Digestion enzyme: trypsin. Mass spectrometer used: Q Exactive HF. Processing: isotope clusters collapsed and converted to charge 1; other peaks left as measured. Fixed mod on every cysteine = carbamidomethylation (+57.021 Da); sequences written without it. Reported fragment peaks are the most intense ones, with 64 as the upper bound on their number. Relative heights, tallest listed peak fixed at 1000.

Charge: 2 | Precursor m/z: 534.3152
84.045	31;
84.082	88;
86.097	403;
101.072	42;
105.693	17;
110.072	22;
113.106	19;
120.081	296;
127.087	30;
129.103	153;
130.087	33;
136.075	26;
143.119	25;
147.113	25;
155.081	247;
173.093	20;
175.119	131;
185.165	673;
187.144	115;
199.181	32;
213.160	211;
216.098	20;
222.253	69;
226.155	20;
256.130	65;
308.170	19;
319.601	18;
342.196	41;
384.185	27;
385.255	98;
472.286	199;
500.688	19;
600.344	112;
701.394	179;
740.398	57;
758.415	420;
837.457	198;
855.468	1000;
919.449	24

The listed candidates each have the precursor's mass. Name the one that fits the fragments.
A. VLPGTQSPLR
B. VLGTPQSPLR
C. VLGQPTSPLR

A (VLPGTQSPLR). b and y ions matched in the spectrum: 8 for A, 6 for B and 5 for C.

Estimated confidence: near certain, 99%
Fragment assignments: y(1) = 175.119, y(3) = 385.255, y(4) = 472.286, y(5) = 600.344, y(6) = 701.394, y(7) = 758.415, y(8) = 855.468, b(2) = 213.160, y(6)-H2O++ = 342.196, y(7)-H2O = 740.398, y(8)-H2O = 837.457, a(2) = 185.165, PG-CO internal = 127.087, PG internal = 155.081, QS internal = 216.098, PGT internal = 256.130, PGTQ internal = 384.185, imm(Q-NH3) = 84.045, imm(L/I) = 86.097, imm(Q) = 101.072